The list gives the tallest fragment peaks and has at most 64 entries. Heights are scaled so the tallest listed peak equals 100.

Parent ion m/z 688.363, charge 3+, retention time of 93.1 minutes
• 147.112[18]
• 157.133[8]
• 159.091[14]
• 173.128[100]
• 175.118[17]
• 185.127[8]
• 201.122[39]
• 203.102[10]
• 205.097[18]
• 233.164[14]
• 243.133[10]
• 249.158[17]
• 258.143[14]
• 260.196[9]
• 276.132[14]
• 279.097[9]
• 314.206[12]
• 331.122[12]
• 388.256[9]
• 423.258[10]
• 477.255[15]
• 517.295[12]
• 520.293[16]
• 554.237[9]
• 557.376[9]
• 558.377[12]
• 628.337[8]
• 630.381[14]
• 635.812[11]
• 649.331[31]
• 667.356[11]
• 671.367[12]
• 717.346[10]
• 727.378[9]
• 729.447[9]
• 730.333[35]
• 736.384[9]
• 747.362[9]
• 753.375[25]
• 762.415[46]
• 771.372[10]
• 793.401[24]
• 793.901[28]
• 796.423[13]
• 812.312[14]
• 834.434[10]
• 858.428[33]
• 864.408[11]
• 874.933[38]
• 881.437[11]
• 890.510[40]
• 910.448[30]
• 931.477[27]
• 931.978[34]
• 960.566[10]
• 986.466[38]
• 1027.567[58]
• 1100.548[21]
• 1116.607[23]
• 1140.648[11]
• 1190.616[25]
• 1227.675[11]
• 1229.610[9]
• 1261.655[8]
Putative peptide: TEDRLDKIESM(+15.99)VIELQK (98%)
Modified residues: oxidation on M11 | Chemical formula: C87H151N23O32S | Theoretical neutral mass: 2062.0616 Da | Intensity explained: 17% | Protein: Peroxisomal membrane protein PEX14 (MEDL_43298, A0A8S3TNN7) | Taxon: Mytilus edulis | Order taken from the database: T1-D6, I8-E9, S10-M11, L15-Q16
Assignments:
730.333 b6+
858.428 b7+
1100.548 b9+
147.112 y1+
477.255 b8-H2O++
630.381 y5+
258.143 y2-NH3+
517.295 y4+
717.346 b12++
203.102 a2+
729.447 y6+
388.256 y3+
Probable co-eluting peptide: SILYDENSIHKIEMITR/3 at m/z 688.03, with y1+ 175.118, b2+ 201.122, b3+ 314.206, y5+ 649.331, y6+ 762.415, y7+ 890.510, y8+ 1027.567, y9+ 1140.648, y10+ 1227.675

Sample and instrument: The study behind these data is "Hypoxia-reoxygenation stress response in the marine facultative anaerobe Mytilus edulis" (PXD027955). Sample source (organism): Mytilus edulis. Experimental condition: material: digestive gland mitochondria; extract: phosphoprotein enrichment; treatment: hypoxia-reoxygenation (10 min anoxia, 15 min reoxygenation). Proteolytic enzyme: trypsin. Instrument of acquisition: Q Exactive.